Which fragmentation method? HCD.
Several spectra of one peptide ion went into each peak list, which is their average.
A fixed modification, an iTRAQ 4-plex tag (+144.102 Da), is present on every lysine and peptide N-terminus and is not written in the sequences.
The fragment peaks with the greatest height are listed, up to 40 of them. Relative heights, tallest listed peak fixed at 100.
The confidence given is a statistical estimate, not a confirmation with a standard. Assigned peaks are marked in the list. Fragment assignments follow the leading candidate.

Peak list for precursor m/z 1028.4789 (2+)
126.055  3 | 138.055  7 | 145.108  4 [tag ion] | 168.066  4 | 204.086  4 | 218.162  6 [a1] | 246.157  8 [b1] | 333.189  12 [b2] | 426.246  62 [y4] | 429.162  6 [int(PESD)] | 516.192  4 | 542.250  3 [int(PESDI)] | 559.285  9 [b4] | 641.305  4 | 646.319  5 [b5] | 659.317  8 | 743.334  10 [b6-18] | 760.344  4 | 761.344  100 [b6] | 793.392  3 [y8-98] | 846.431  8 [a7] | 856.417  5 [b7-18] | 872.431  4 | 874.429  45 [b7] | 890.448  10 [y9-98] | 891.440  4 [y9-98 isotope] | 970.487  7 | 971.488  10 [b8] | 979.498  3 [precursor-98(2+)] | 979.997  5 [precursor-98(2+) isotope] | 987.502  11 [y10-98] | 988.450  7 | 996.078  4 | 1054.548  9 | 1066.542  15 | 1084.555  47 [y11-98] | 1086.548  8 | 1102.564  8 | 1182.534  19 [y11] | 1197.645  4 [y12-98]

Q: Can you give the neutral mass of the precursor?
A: 2054.943 Da, calculated as (m/z − 1.00728) × 2.

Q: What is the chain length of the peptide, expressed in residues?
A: Residues: 18.

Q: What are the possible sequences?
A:
1) TSPESDIPPPPNSS(ph)PPGR - 90%
2) TSPESDIPPPPNS(ph)SPPGR - 5%
Positional isomers that this scan does not fully resolve.

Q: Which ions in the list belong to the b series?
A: b1, b2, b4, b5, b6, b7 and b8.

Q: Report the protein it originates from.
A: Neutrophil cytosol factor 2 (Ncf2, O70145), residues 311 to 328.

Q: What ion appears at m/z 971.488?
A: m/z: 971.488 | Ion: b8 | Description: the first 8 residues (TSPESDIP), charge 1+

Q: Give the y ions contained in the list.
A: y4 and y11.